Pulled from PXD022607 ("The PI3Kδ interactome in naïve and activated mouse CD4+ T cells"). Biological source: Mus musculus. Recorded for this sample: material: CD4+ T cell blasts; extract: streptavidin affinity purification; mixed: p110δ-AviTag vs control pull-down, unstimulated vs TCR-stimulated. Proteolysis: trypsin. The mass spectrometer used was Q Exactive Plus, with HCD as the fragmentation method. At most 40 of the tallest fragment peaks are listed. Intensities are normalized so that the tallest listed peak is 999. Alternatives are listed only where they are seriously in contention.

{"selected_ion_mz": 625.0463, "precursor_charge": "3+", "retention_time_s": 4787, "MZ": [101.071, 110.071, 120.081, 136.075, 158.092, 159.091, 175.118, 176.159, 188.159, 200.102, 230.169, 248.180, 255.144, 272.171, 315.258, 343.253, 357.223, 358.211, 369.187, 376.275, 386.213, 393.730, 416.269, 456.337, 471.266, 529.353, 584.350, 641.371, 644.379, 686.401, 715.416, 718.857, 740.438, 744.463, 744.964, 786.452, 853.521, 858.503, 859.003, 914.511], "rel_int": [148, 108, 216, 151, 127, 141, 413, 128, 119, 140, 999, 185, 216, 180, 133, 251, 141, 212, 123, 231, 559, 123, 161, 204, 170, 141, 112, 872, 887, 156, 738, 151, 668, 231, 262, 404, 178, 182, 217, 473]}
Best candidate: [TMT6plex]-LLIEK[TMT6plex]FID[Carbamidomethyl]NPR, probability 40%; [TMT6plex]-LLIE[Carbamidomethyl]K[TMT6plex]FIDNPR, probability 35%
The fragments leave the site open.
Peaks accounted for, taking the likeliest candidate:
- cleaved tag, 230.17
- y3, 386.21
- y1, 175.12
- b8^2 isotope, 744.96
- b1, 343.25
- b8^2, 744.46
- y2-NH3, 255.14
- imm. F, 120.08
- b2, 456.34
- y2, 272.17
- a1, 315.26
- y1-NH3, 158.09
- y3-NH3, 369.19